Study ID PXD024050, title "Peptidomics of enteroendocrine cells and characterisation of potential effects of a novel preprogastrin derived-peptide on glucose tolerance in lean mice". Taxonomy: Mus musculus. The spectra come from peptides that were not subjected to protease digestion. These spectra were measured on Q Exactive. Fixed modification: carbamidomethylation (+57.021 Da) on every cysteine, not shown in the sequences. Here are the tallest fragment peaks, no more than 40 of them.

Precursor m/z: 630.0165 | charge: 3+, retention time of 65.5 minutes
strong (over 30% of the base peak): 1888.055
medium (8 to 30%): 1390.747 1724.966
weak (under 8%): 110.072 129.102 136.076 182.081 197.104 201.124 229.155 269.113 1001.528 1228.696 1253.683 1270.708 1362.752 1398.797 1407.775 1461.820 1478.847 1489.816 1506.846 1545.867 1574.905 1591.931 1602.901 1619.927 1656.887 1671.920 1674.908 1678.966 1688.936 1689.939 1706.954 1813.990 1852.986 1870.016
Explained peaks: 182.08 -> y1; 269.11 -> y2; 1398.80 -> y12; 1545.87 -> y13; 1674.91 -> y14; 1001.53 -> b9; 1270.71 -> b11; 1407.78 -> b12; 1506.85 -> b13; 1619.93 -> b14; 1706.95 -> b15; 1656.89 -> y14-H2O; 1813.99 -> y15-NH3; 197.10 -> b2-NH3; 1253.68 -> b11-NH3; 1390.75 -> b12-NH3; 1489.82 -> b13-NH3; 1602.90 -> b14-NH3; 1688.94 -> b15-H2O; 1689.94 -> b15-NH3; 1478.85 -> a13; 1591.93 -> a14; 1678.97 -> a15; 110.07 -> imm(H); 136.08 -> imm(Y)
Likeliest peptide: GREFGNLARIRHVISY
Confidence: 99%
Not ruled out: -
Molecular formula: C84H134N28O22
Theoretical neutral mass: 1887.0227 Da
Error: +2.6 ppm
Explained intensity: 32%
Bonds covered: 9 of 15
From protein: Cytochrome b-c1 complex subunit 8 (Uqcrq, Q9CQ69)
Taxon: Mus musculus
Order not shown by the fragments: G1-R2, G5-R9, I10-R11